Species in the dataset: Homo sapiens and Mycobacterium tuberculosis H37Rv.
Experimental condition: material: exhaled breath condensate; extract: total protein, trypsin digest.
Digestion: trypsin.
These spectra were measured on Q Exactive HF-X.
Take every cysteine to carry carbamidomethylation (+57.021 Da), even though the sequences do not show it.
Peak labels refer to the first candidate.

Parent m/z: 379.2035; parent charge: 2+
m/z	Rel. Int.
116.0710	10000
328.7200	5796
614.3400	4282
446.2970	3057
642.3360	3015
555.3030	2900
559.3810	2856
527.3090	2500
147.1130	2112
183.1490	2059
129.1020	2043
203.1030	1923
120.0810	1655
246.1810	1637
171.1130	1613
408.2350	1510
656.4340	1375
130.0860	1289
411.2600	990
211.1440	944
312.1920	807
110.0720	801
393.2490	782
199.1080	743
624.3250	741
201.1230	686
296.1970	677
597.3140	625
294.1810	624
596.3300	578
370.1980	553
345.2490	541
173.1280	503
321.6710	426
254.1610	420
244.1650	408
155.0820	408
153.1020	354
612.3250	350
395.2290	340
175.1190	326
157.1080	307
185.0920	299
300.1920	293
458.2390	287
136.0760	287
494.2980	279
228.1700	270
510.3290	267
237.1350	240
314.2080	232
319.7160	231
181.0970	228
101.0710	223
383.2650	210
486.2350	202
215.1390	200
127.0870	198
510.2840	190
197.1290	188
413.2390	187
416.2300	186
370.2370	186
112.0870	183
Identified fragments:
mz,ion
116.0710,y1
203.1030,y2
254.1610,b2
408.2350,b4
555.3030,b5
642.3360,b6
321.6710,b6^2
185.0920,y2-H2O
486.2350,y5-H2O
237.1350,b2-NH3
624.3250,b6-H2O
527.3090,a5
614.3400,a6
370.1980,p-H2O^2
112.0870,imm(R-NH3)
120.0810,imm(F)
ID: RPPGFSP
How sure: 85%
Alternatives: -
Mods: none | Formula: C35H52N10O9 | Theoretical neutral mass: 756.3919 Da | Mass error: +0.8 ppm | Explained intensity: 44% | Bond coverage: 4 of 6 | From protein: Kininogen-1 (KNG1, P01042) | Taxon: Homo sapiens | Neutral mass: 756.392 Da | Order not shown by the fragments: R1-P2, P3-G4